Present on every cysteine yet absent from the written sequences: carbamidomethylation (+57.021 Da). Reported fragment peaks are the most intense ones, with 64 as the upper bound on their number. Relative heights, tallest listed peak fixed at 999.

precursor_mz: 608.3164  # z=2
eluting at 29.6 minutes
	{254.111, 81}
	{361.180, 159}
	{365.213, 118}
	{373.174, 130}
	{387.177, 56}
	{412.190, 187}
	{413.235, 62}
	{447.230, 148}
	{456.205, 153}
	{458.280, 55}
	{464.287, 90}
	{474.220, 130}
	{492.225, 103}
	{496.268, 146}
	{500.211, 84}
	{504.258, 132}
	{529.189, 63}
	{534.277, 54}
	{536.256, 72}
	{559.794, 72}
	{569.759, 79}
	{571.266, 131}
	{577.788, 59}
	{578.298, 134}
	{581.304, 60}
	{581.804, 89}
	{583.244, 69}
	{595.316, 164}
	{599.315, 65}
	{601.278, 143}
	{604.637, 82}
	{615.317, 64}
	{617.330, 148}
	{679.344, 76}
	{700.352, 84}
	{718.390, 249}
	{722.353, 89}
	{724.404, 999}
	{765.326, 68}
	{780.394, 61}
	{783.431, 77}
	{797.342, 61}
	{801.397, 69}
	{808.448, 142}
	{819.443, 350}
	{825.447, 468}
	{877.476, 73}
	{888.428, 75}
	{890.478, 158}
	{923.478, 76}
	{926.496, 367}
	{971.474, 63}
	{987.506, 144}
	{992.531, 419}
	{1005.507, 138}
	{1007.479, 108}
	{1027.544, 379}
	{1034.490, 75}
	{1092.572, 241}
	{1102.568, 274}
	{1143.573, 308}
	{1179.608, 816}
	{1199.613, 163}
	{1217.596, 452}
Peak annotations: 724.404 y6 | 825.447 y7 | 1027.544 y9 | 926.496 y8 | 578.298 internal PYVAF | 571.266 b6-H2O | 373.174 b4-H2O | 474.220 b5-H2O | 365.213 y3 | 492.225 b5 | 464.287 y4 | 599.315 precursor-H2O++ | 413.235 y7++
Sequence: STTTTPYVAFK (99%)
Intensity explained: 30%; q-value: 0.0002; Protein: Adenosylhomocysteinase (ahcY, A5FJK3); Position in protein: 2-12; Protein's organism: Flavobacterium johnsoniae; Observed mass: 1214.618 Da

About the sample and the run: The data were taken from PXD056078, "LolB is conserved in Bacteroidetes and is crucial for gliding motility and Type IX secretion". The biological material was derived from Flavobacterium johnsoniae. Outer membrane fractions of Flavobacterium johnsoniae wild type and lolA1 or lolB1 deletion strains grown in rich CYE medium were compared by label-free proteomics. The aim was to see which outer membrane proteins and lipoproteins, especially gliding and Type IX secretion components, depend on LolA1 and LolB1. The proteins had been digested by trypsin. MS used: timsTOF Pro.